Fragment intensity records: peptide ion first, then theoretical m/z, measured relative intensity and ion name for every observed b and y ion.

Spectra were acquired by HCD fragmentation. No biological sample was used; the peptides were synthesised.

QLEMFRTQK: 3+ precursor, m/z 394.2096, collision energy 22
147.113 9 y1
242.150 2 b2
266.664 9 y4(2+)
275.171 1 y2
340.198 45 y5(2+)
371.193 1 b3
376.219 3 y3
405.718 88 y6(2+)
470.239 100 y7(2+)
517.758 11 b8(2+)
526.781 16 y8(2+)
532.320 2 y4
679.389 6 y5
810.429 2 y6
906.450 1 b7
939.472 1 y7

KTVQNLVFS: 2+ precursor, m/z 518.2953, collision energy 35
106.050 22 y1
230.150 2 b2
253.118 100 y2
286.164 13 b5(2+)
329.218 7 b3
342.706 8 b6(2+)
392.240 1 b7(2+)
457.277 12 b4
571.320 65 b5
684.404 74 b6
783.472 72 b7
930.541 4 b8

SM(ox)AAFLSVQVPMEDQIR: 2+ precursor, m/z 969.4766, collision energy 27
175.119 5 y1
235.075 5 b2
306.112 13 b3
377.149 16 b4
416.262 4 y3
524.217 12 b5
637.301 13 b6
660.331 4 y5
724.333 7 b7
791.372 1 y6
823.402 7 b8
888.424 100 y7
951.460 8 b9
987.493 28 y8
1050.529 17 b10
1115.551 39 y9
1214.620 16 y10
1301.652 41 y11
1414.736 18 y12
1561.804 8 y13
1632.841 1 y14

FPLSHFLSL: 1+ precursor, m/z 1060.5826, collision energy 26
582.303 48 b5
616.345 27 y5
703.377 32 y6
729.372 81 b6
816.461 9 y7
842.456 100 b7
913.514 14 y8
929.488 48 b8

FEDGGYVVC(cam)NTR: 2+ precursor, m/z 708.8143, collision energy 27
175.119 3 y1
276.167 4 y2
277.118 46 b2
374.692 1 y6(2+)
390.210 10 y3
392.145 18 b3
449.167 3 b4
456.224 1 y7(2+)
484.735 1 y8(2+)
506.188 5 b5
550.240 53 y4
570.759 2 y10(2+)
635.280 3 y11(2+)
649.309 82 y5
669.251 10 b6
748.377 76 y6
768.320 8 b7
867.388 3 b8
911.440 29 y7
968.462 22 y8
1025.483 40 y9
1027.419 1 b9
1140.510 100 y10
1269.553 8 y11